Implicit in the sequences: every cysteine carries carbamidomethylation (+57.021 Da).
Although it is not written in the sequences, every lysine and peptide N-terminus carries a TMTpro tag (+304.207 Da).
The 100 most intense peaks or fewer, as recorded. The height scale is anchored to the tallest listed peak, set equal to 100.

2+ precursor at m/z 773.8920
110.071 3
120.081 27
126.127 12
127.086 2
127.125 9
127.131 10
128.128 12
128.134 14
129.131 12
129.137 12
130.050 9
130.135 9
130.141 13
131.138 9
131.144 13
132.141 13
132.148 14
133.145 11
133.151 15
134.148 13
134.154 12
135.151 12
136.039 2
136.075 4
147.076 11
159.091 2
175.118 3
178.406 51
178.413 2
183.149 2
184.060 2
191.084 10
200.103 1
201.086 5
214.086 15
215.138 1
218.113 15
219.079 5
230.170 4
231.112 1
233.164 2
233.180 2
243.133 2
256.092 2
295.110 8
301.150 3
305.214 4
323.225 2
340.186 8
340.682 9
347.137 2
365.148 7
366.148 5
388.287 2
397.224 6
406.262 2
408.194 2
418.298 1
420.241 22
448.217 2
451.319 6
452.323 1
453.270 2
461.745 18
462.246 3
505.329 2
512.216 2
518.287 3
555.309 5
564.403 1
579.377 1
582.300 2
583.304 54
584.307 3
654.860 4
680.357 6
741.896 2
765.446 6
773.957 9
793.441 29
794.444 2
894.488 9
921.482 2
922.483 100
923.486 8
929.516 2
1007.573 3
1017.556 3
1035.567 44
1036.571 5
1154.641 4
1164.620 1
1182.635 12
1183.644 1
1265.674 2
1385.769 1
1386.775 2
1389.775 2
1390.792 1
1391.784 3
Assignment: DYPLELFM(+15.99)AQ
Probability correct: 99%
Other possibilities: none close
PTMs: oxidation on M8
Formula: C65[13C]7H108N12[15N]2O21S
Calculated monoisotopic mass: 1545.7710 Da
Precursor mass error: -1.0 ppm
Share of listed intensity explained: 78%
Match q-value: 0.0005
Species: Homo sapiens
Peak identities:
m/z 922.483: b5
m/z 583.304: b2
m/z 1035.567: b6
m/z 793.441: b4
m/z 120.081: imm(F)
m/z 420.241: b1
m/z 133.151: tag reporter
m/z 218.113: y2
m/z 132.148: tag reporter
m/z 128.134: tag reporter
m/z 131.144: tag reporter
m/z 134.148: tag reporter
m/z 132.141: tag reporter
m/z 130.141: tag reporter
m/z 135.151: tag reporter
m/z 128.128: tag reporter
m/z 129.131: tag reporter
m/z 1182.635: b7
m/z 126.127: tag reporter
m/z 134.154: tag reporter
m/z 129.137: tag reporter
m/z 133.145: tag reporter
m/z 147.076: y1
m/z 127.131: tag reporter
m/z 191.084: int. M(+15.99)A-CO
m/z 127.125: tag reporter
m/z 130.135: tag reporter
m/z 131.138: tag reporter
m/z 894.488: a5
m/z 295.110: int. FM(+15.99)
m/z 340.186: int. PLE
m/z 923.486: b5+i
m/z 365.148: y3
m/z 765.446: a4
m/z 680.357: b3
m/z 555.309: a2
m/z 366.148: int. FM(+15.99)A
m/z 1036.571: b6+i
m/z 201.086: y2-NH3
m/z 219.079: int. M(+15.99)A
m/z 305.214: intact tag
m/z 136.075: imm(Y)
m/z 1154.641: a7
m/z 1017.556: b6-H2O
m/z 1007.573: a6
m/z 584.307: b2+i
m/z 301.150: y3-CH4SO
m/z 794.444: b4+i
m/z 408.194: int. LFM(+15.99)
m/z 741.896: p-CH4SO^2
m/z 1265.674: b8-CH4SO
m/z 512.216: y4
m/z 243.133: int. LE
m/z 448.217: y4-CH4SO
m/z 347.137: y3-H2O
m/z 453.270: int. PLEL
m/z 1183.644: b7+i
m/z 1164.620: b7-H2O
m/z 200.103: y2-H2O
m/z 215.138: int. LE-CO

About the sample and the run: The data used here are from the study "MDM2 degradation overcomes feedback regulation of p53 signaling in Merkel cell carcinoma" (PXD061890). Sample: Homo sapiens. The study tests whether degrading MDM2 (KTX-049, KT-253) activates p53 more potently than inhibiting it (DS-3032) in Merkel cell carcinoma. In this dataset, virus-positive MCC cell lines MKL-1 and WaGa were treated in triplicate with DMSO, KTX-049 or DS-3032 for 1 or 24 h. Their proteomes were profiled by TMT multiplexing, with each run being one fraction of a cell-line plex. The proteins had been digested by trypsin. MS/MS on Orbitrap Fusion Lumos, fragmentation by HCD.